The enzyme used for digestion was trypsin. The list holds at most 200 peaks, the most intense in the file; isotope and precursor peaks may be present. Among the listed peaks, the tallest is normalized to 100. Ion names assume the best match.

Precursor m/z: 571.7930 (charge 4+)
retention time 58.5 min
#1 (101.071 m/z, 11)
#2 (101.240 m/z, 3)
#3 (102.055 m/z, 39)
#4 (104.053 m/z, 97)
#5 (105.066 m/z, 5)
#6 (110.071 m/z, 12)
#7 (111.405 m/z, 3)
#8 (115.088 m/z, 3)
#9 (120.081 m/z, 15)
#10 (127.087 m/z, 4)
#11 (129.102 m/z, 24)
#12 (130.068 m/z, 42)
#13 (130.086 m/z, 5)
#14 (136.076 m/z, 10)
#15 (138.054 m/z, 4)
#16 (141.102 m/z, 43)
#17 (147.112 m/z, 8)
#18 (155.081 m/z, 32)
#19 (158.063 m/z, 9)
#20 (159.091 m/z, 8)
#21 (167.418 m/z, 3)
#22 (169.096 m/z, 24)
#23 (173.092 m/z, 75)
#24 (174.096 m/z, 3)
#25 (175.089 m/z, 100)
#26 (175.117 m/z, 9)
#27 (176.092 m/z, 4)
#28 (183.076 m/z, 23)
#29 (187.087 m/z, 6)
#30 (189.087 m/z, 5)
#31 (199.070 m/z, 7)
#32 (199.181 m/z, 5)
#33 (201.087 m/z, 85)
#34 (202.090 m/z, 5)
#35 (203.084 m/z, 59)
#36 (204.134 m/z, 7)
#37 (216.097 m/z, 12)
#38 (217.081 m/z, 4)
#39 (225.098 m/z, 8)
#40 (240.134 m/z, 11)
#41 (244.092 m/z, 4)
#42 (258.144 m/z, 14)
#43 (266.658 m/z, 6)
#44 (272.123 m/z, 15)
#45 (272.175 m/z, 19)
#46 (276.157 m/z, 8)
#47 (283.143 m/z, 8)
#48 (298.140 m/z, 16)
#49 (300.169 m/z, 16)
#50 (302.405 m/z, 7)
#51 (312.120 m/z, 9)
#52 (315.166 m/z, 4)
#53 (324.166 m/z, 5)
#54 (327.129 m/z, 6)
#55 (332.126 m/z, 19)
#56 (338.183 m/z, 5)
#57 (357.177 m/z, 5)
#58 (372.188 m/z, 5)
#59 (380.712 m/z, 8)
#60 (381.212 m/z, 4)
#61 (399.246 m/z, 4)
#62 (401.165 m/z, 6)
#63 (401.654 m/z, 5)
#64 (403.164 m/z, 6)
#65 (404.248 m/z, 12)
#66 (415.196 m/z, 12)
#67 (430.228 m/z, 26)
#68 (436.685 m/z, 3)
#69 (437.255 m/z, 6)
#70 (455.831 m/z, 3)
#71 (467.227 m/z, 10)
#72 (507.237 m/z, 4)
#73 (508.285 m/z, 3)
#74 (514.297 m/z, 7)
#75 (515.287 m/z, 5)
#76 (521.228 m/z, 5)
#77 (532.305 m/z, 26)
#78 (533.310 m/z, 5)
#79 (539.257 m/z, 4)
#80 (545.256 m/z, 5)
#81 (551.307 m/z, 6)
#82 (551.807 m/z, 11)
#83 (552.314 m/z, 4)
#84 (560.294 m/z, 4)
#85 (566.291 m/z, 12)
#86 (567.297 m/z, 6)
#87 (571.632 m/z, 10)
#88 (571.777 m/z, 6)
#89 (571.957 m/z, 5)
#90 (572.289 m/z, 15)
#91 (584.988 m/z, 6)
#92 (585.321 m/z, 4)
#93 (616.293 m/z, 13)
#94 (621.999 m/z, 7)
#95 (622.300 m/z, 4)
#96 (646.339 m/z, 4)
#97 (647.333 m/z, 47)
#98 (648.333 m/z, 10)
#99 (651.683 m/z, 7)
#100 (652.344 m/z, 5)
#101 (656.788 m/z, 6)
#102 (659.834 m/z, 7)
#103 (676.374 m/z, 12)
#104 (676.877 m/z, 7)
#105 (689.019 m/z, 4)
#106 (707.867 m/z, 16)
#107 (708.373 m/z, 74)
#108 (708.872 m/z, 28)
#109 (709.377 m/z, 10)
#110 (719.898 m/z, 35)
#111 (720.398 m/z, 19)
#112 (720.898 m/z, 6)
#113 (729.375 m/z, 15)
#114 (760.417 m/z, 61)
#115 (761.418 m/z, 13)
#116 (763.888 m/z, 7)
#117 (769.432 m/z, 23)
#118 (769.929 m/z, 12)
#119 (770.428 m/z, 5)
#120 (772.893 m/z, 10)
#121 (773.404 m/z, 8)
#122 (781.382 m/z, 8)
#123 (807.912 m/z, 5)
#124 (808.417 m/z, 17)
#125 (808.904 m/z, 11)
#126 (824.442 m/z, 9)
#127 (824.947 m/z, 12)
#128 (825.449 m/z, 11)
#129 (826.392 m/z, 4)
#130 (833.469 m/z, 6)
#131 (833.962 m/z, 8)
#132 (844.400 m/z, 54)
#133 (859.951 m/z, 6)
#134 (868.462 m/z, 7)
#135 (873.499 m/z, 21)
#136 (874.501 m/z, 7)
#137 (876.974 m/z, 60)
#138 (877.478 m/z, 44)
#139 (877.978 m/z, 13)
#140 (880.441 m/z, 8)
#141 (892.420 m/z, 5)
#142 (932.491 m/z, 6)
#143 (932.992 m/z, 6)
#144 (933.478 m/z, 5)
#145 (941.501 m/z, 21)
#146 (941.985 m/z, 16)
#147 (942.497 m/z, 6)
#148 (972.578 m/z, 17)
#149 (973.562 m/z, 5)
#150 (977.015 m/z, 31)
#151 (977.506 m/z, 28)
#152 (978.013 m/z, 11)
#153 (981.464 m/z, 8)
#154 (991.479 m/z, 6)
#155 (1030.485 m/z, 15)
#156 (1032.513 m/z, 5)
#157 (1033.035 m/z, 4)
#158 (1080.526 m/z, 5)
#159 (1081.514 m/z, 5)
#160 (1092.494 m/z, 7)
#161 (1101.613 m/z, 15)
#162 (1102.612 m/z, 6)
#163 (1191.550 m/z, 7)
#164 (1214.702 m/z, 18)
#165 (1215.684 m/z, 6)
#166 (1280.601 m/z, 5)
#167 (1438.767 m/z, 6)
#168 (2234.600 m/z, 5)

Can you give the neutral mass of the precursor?
The expression (m/z − 1.00728) × 4 evaluates to 2283.143 Da.

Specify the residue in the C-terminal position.
The residue is lysine (K).

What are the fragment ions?
ion	m/z
y1	147.11
y2	276.16
y3	404.25
y4	532.31
y4(2+)	266.66
y5	647.33
y5(2+)	324.17
y6	760.42
y6(2+)	380.71
y7	873.50
y7(2+)	437.26
y8	972.58
y9	1101.61
y9(2+)	551.31
y10	1214.70
y11(2+)	676.37
y12	1438.77
y12(2+)	719.90
y13(2+)	769.43
y14(2+)	833.47
y15(2+)	876.97
y15(3+)	584.99
y16(2+)	941.50
y17(2+)	977.02
y17(3+)	651.68
b2	203.08
b3	332.13
b4	403.16
b12(2+)	656.79
y1-18	129.10
y1-17	130.09
y2-18	258.14
y2-17(2+)	130.07
y4-18	514.30
y4-17	515.29
y5-18(2+)	315.17
y14-18(2+)	824.44
y14-17(2+)	824.95
y15-17(2+)	868.46
y16-18(2+)	932.49
y18-17(2+)	1033.04
a2	175.09
internal AE-28	173.09
internal AE-18	183.08
internal ES-28	189.09
internal ES-18	199.07
internal AE	201.09
internal SQ	216.10
internal ES	217.08
internal SH	225.10
internal DQ	244.09
internal AEA	272.12
internal SHL	338.18
internal LDQ	357.18
internal DQK	372.19
internal AEAE	401.17
internal SHLE	467.23
imm. Q	101.07
imm. E	102.06
imm. M	104.05
imm. H	110.07
internal AE-28 13C	174.10
a2 13C	176.09
internal AE 13C	202.09
y6(2+) 13C	381.21
y4 13C	533.31
y15(3+) 13C	585.32
y5 13C	648.33
y11(2+) 13C	676.88
y12(2+) 13C	720.40
y12(2+) 13C2	720.90
y6 13C	761.42
y13(2+) 13C	769.93
y13(2+) 13C2	770.43
y14-17(2+) 13C	825.45
y14(2+) 13C	833.96
y7 13C	874.50
y15(2+) 13C	877.48
y15(2+) 13C2	877.98
y16-18(2+) 13C	932.99
y16-18(2+) 13C2	933.48
y17(2+) 13C	977.51
y17(2+) 13C2	978.01
y9 13C	1102.61

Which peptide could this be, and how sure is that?
MAEAESQVSHLEVILDQKEK
Confidence in the match: secure
Next best: none in contention

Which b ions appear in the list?
b2, b3, b4 and b12.

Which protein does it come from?
ERC protein 2 (Erc2, Q6PH08, Mus musculus), residues 332 to 351 (not unique: other genes encoding it, 2).

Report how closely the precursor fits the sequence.
Using the theoretical m/z of 571.7927, one obtains an error of +0.5 ppm.

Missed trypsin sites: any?
The missed-cleavage count is 1, with no cut after K18.